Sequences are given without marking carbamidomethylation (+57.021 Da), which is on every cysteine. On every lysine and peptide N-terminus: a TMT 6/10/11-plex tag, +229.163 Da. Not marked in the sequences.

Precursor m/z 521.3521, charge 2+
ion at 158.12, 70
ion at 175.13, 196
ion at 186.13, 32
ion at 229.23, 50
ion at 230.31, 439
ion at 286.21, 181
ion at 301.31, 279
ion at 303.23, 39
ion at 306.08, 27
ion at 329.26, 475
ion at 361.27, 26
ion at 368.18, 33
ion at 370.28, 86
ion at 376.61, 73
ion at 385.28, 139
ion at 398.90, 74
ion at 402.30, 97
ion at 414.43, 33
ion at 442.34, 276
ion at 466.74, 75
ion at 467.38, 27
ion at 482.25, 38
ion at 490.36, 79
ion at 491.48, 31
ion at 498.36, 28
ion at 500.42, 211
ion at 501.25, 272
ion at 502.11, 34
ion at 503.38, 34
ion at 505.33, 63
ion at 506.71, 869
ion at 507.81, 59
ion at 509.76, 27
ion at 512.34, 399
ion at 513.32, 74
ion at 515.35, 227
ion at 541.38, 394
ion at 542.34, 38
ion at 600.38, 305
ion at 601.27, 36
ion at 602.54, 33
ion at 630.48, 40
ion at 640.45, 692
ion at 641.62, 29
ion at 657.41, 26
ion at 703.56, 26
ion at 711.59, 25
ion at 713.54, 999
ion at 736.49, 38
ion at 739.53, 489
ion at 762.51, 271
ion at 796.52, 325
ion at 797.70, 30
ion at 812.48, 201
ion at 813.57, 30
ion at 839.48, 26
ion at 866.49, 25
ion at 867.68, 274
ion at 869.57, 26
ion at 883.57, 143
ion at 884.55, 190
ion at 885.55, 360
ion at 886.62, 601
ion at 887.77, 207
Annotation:
| m/z | ion |
|---|---|
| 175.13 | y1+ |
| 303.23 | y3+ |
| 402.30 | y4+ |
| 501.25 | y5+ |
| 600.38 | y6+ |
| 713.54 | y7+ |
| 329.26 | b1+ |
| 442.34 | b2+ |
| 541.38 | b3+ |
| 640.45 | b4+ |
| 739.53 | b5+ |
| 796.52 | b6+ |
| 867.68 | b7+ |
| 158.12 | y1-NH3+ |
| 229.23 | y2-NH3+ |
| 286.21 | y3-NH3+ |
| 385.28 | y4-NH3+ |
| 301.31 | a1+ |
| 414.43 | a2+ |
| 512.34 | precursor-H2O++ |
| 502.11 | y5+ isotope |
| 542.34 | b3+ isotope |
| 601.27 | y6+ isotope |
| 641.62 | b4+ isotope |
| 797.70 | b6+ isotope |
Potential peptides: {"VLVVVGAR": "99%"}
PTMs: only the fixed ones; Calculated mass: 1040.6909 Da; Mass error: -1.2 ppm; Cleavages seen: 7 of 7; Source protein: cysteine desulfurase (PAPYR_904, A0ABQ8UT33); Protein positions: 217-224; Neutral mass: 1040.690 Da

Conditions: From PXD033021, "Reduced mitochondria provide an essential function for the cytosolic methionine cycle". The sample material stems from Paratrimastix pyriformis. Proteins were subjected to digestion with trypsin. How were the spectra acquired? On Orbitrap Fusion, using CID. Fragment m/z values are accurate only to about 0.5.